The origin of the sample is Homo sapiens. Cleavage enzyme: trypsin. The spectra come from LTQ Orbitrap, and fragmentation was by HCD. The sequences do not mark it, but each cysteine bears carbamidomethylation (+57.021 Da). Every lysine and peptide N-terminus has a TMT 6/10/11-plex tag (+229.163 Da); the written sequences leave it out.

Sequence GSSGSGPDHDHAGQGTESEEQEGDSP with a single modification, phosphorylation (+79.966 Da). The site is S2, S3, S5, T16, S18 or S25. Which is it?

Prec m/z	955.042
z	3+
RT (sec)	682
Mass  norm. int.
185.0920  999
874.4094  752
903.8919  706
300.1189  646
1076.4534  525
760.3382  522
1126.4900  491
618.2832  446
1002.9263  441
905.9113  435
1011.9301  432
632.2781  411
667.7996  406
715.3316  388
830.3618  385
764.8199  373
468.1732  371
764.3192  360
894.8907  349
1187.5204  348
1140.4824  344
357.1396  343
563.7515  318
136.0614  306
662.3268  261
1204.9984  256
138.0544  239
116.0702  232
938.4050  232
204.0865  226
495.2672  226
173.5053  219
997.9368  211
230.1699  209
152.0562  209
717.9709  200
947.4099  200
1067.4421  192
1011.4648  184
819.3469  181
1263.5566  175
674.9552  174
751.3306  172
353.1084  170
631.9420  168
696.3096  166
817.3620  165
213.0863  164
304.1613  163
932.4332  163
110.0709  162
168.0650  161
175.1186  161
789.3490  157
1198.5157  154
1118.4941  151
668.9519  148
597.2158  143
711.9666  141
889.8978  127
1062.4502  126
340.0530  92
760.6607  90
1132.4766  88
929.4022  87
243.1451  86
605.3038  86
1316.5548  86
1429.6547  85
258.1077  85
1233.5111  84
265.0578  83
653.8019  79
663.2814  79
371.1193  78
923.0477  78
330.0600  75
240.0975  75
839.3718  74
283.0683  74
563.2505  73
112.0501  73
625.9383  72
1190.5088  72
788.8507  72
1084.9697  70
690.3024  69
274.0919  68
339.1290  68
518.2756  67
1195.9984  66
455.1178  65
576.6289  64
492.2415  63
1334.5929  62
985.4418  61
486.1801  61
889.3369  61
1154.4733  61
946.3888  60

S25 carries the modification: GSSGSGPDHDHAGQGTESEEQEGDS[Phospho]P. Checked against b19(2+) at 1011.9301, b20(2+) at 1076.4534 and b21(2+) at 1140.4824: S25 fits, no fit for S18. Judged by b17(2+) at 903.8919, b19(2+) at 1011.9301 and b20(2+) at 1076.4534, the fit is to S25 and not to T16. Putting the modification on S25 matches b8 at 874.4094, b17(2+) at 903.8919 and b20(2+) at 1076.4534; putting it on S5 does not.

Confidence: firm
Fragment assignments:
y1 116.0702
y2 283.0683
y4 455.1178
b4 518.2756
b5 605.3038
b6 662.3268
b8 874.4094
b9 1011.4648
b10 1126.4900
b10(2+) 563.7515
b11 1263.5566
b11(2+) 632.2781
b12 1334.5929
b12(2+) 667.7996
b13(2+) 696.3096
b14(2+) 760.3382
b15(2+) 788.8507
b16(2+) 839.3718
b17(2+) 903.8919
b18(2+) 947.4099
b19(2+) 1011.9301
b20(2+) 1076.4534
b21(2+) 1140.4824
b22(2+) 1204.9984
b23(2+) 1233.5111
y2-H3PO4 185.0920
y2-H2O 265.0578
y3-H3PO4 300.1189
y4-H3PO4 357.1396
y5-H3PO4 486.1801
b14-H2O(2+) 751.3306
b16-H2O(2+) 830.3618
b17-H2O(2+) 894.8907
b18-H2O(2+) 938.4050
b19-H2O(2+) 1002.9263
b20-H2O(2+) 1067.4421
b22-H2O(2+) 1195.9984
int PD 213.0863
int EQ-H2O 240.0975
int EQ 258.1077
int GDS[Phospho] 340.0530
imm H 110.0709
tag ion 230.1699